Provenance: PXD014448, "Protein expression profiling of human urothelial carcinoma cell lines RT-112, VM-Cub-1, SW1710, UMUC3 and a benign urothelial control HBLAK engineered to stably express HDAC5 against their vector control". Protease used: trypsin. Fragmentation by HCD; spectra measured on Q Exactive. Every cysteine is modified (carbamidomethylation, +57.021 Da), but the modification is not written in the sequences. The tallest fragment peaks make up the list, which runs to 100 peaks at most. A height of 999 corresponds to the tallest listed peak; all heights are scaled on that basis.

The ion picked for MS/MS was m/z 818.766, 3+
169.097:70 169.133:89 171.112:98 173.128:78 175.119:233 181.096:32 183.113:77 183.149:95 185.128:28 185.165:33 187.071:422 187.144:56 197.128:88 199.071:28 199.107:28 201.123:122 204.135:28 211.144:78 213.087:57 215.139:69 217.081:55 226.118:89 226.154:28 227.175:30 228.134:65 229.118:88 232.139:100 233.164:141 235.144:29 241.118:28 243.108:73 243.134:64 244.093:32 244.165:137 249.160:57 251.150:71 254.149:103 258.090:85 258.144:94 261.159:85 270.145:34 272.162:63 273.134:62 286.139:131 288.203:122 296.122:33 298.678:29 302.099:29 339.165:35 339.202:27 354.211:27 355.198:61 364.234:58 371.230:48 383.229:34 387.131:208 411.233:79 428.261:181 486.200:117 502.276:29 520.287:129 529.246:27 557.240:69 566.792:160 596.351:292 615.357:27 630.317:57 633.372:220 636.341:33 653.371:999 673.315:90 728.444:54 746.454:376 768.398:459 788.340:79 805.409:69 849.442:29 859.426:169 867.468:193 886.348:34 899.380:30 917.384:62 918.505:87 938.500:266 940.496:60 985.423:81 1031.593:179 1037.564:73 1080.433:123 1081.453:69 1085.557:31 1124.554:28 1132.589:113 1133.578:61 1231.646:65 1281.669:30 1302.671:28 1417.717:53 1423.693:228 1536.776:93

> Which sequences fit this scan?
- DAVPATLHLLPCEVAVDGPAPVGR: 0.99

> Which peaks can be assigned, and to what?
169.097 int PA, 169.133 int VP-CO, 171.112 int AV, 175.119 y1, 183.149 int LP-CO, 187.071 b2, 187.144 int TL-CO, 197.128 int VP, 201.123 int EV-CO, 211.144 int LP, 215.139 int TL, 226.118 int GPA, 227.175 int LL, 229.118 int EV, 232.139 y2, 251.150 int LH, 254.149 int PVG, 258.090 int PC, 258.144 a3, 270.145 int PAT, 286.139 b3, 298.678 y6^2+, 339.202 int AVPA, 364.234 int LHL, 383.229 int PATL, 387.131 int PCE, 411.233 y4-NH3, 428.261 y4, 486.200 int PCEV, 520.287 int PATLH, 557.240 int PCEVA, 596.351 y6, 633.372 int PATLHL, 636.341 y7-NH3, 653.371 y7, 768.398 y8, 805.409 b8, 867.468 y9, 918.505 b9, 938.500 y10, 1031.593 b10, 1037.564 y11, 1417.717 b13, 1423.693 y14, 1536.776 y15

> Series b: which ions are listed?
b2, b3, b8, b9, b10 and b13.